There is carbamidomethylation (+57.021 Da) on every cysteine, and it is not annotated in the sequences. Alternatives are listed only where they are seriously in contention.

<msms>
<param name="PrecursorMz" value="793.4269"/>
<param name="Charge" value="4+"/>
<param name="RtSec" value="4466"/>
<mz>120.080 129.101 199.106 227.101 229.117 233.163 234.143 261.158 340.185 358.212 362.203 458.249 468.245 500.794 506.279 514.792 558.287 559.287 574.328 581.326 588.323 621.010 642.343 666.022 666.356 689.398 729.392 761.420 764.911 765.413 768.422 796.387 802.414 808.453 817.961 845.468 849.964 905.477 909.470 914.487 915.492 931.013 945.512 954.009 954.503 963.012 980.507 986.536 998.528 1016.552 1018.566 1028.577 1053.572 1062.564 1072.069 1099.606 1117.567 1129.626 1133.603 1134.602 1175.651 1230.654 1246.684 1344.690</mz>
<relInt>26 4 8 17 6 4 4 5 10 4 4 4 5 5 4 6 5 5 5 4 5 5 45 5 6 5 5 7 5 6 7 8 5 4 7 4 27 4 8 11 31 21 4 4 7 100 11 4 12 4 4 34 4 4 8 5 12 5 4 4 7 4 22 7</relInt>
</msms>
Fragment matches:
- y2, 234.14
- y3, 362.20
- y7, 796.39
- y8, 909.47
- y9, 980.51
- y10, 1117.57
- y10++, 559.29
- y11, 1230.65
- y12, 1344.69
- y13++, 729.39
- y14++, 764.91
- y16++, 849.96
- y17++, 914.49
- y18++, 963.01
- y18+++, 642.34
- y19++, 998.53
- y19+++, 666.02
- y20++, 1072.07
- b2, 229.12
- b5, 558.29
- b7, 768.42
- b8, 915.49
- b8++, 458.25
- b9, 1028.58
- b9++, 514.79
- b10, 1175.65
- b10++, 588.32
- b11, 1246.68
- y1-H2O, 129.10
- y8-CH4SO, 845.47
- y10-CH4SO, 1053.57
- y16-CH4SO++, 817.96
- y18-CH4SO++, 931.01
- y18-H2O++, 954.01
- y18-NH3++, 954.50
- b9-NH3++, 506.28
- b19-H2O++, 1018.57
- internal PE-CO, 199.11
- internal PE, 227.10
- internal IF-CO, 233.16
- internal IF, 261.16
- internal PEL, 340.19
- internal PIF, 358.21
- internal PELGA, 468.25
- internal PELGAI, 581.33
- internal PIFLFA, 689.40
- F immonium, 120.08
- y19+++ M+1, 666.36
- y14++ M+1, 765.41
Putative peptide: IDSNKPIFLFAPELGAINLHALSM[Oxidation]SLQSK [very strong]
Modifications: oxidation on M24 | Chemical formula: C144H232N36O42S | Monoisotopic mass: 3169.6846 Da | Mass error: -1.9 ppm | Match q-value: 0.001 | Protein match: SWI/SNF chromatin-remodeling complex subunit SWI1 (SWI1, P09547) | Protein positions: 689-717 | Taxon: Saccharomyces cerevisiae | Observed mass: 3169.678 Da | Stretches of unproven order: I1-D2, S3-K5, P6-I7, L14-G15, S23-L26, S28-K29

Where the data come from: The sample derives from Saccharomyces cerevisiae. Recorded for this sample: material: purified SWI/SNF complex bound to nucleosomes; treatment: BS3 crosslinking; dose: 115 uM BS3; time: 2 h crosslinking. Proteolytic enzyme: trypsin. These are HCD spectra acquired on LTQ Orbitrap Elite.